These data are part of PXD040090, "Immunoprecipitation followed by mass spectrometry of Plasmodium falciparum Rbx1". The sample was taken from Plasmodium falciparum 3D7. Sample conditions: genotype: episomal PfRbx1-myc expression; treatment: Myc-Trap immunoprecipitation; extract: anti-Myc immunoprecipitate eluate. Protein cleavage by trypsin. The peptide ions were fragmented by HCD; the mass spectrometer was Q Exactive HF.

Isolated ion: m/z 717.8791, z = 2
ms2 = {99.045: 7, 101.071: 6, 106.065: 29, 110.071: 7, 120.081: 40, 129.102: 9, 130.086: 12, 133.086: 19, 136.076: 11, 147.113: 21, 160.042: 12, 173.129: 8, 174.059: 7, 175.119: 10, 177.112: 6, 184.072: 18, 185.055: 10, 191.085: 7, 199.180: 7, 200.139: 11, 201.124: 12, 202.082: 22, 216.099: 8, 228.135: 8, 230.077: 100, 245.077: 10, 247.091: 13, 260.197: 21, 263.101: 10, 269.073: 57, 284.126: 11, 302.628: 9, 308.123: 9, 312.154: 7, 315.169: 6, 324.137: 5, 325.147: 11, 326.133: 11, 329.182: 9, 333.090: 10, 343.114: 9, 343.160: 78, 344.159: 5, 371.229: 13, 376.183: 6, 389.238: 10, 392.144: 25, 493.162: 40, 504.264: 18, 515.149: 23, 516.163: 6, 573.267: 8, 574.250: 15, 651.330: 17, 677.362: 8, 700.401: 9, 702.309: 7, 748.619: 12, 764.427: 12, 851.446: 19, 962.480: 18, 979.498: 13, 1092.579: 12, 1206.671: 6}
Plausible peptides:
1) NDLLQSLFDEIK, 99%
PTMs: none
Molecular formula: C64H103N15O22
Monoisotopic mass: 1433.7402 Da
Precursor error: +2.4 ppm
Share of listed intensity explained: 56%
Bonds covered: 10 of 11
What each peak is: 101.071 = imm(Q), 120.081 = imm(F), 129.102 = y1-H2O, 130.086 = y1-NH3, 147.113 = y1, 173.129 = internal-SL-CO, 201.124 = internal-SL, 202.082 = a2, 216.099 = internal-QS, 230.077 = b2, 245.077 = internal-DE, 260.197 = y2, 263.101 = internal-FD, 315.169 = a3, 325.147 = b3-H2O, 326.133 = b3-NH3, 329.182 = internal-LQS, 343.160 = b3, 371.229 = y3-H2O, 376.183 = internal-LFD, 389.238 = y3, 392.144 = internal-FDE, 504.264 = y4, 651.330 = y5, 764.427 = y6, 851.446 = y7, 962.480 = y8-NH3, 979.498 = y8, 1092.579 = y9